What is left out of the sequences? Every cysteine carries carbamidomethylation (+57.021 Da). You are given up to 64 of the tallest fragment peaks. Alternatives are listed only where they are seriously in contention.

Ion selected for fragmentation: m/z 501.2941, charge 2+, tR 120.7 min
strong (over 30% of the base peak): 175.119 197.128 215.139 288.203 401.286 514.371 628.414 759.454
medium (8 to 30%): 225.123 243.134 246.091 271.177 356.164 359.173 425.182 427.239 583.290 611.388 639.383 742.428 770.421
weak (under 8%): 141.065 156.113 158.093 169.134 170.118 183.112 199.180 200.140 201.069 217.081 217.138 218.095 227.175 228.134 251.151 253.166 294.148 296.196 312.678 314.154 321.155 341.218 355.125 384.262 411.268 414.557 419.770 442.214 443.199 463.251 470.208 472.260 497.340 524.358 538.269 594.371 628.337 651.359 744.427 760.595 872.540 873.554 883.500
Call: ELMNLILR - 0.99
Modified residues: none
Chemical formula: C44H80N12O12S
Calculated monoisotopic mass: 1000.5739 Da
Error: -0.3 ppm
Intensity explained: 82%
Protein match: Uncharacterized protein (B9G79_12825, A0A1Z3NAB2)
Position in protein: 49-56
Taxon: Bdellovibrio bacteriovorus
Observed mass: 1000.574 Da
Annotated peaks: y6 759.454; y5 628.414; a2 215.139; y3 401.286; y2 288.203; y4 514.371; y1 175.119; y5-NH3 611.388; int(MN) 246.091; b2 243.134; b3-H2O 356.164; y6-NH3 742.428; y2-NH3 271.177; int(LMN) 359.173; b5-H2O 583.290; b2-H2O 225.123; int(NL) 228.134; b4-H2O 470.208; int(LI) 227.175; int(NLI) 341.218; y7 872.540; y1-NH3 158.093; y3-NH3 384.262; int(LMNL) 472.260; int(LI-CO) 199.180; int(NL-CO) 200.140; int(MN-CO) 218.095; y4-NH3 497.340

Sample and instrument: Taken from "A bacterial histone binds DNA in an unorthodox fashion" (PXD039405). Enzymatic digestion was performed using trypsin. These are HCD spectra.